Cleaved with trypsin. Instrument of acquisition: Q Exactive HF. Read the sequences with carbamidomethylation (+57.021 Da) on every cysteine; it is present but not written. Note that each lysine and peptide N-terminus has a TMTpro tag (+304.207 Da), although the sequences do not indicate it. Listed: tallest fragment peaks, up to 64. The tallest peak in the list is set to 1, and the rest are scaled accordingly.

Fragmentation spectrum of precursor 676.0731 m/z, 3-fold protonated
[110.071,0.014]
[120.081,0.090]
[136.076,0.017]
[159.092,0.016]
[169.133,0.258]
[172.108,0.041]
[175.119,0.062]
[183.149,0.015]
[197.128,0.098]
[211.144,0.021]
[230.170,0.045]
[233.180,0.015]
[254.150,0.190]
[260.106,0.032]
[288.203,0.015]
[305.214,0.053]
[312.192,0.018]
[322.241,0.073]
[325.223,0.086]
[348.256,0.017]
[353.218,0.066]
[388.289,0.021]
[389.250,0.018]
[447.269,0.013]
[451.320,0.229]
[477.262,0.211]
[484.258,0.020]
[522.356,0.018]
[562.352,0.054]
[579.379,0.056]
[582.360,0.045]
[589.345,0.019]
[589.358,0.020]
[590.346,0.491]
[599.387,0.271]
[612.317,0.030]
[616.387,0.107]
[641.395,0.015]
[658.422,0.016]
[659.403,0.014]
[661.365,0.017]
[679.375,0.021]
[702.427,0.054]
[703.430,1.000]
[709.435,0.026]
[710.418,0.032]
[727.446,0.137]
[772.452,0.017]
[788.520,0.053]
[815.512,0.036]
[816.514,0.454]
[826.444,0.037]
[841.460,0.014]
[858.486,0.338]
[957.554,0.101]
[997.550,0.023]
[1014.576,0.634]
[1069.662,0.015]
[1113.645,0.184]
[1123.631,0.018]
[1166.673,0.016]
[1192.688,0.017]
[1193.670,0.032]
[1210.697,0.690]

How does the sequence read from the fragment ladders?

The neutral mass calculated from the precursor m/z 676.0731 and charge 3+ is 2025.197 Da.

Start at 19.018 (water plus a proton) and follow the y series from the C-terminus:
y1 175.119: +156.101 = R
y2 288.203: +113.084 = L/I
y3 389.250: +101.047 = T
y5 599.387: +210.137 = maybe L/I + P; order not shown
y6 727.446: +128.059 = Q
y7 858.486: +131.040 = M
y8 957.554: +99.068 = V
y9 1014.576: +57.022 = G
y10 1113.645: +99.069 = V
y11 1210.697: +97.052 = P
Last y -> MH+ (whole peptide): 815.51 = an open gap

b series, N-terminal residue first, counted from a proton (1.007):
b2 477.262: +476.255 = maybe D + G, after taking off the terminal +304.21; order not shown
b3 590.346: +113.084 = L/I
b4 703.430: +113.084 = L/I
b5 816.514: +113.084 = L/I
b(n) 1069.662: +253.148 = maybe P + R; order not shown

What the steps support is <476.255>LLLPVGVMQ<210.137>TLR; they leave the rest open. L = Leu or Ile.

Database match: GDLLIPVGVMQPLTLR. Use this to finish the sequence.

- (tmtpro)-GD: calculated 476.256, observed 476.255
- PL: calculated 210.137, observed 210.137
Calculated mass 2025.198 Da; observed 2025.197 Da.

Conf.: firm, 99%
Marked peaks:
y1: 175.119
y2: 288.203
y3: 389.250
y5: 599.387
y6: 727.446
y7: 858.486
y8: 957.554
y9: 1014.576
y10: 1113.645
y11: 1210.697
b2: 477.262
b3: 590.346
b4: 703.430
b5: 816.514
b8: 1069.662
y5-NH3: 582.360
y6-H2O: 709.435
y6-NH3: 710.418
y7-NH3: 841.460
y9-NH3: 997.550
y11-H2O: 1192.688
y11-NH3: 1193.670
a3: 562.352
a5: 788.520
int. PV-CO: 169.133
int. IP-CO: 183.149
int. PV: 197.128
int. IP: 211.144
int. PVG: 254.150
int. MQ: 260.106
int. PLT: 312.192
int. PVGV: 353.218
int. PVGVM: 484.258
int. PVGVMQ: 612.317
tag ion: 305.214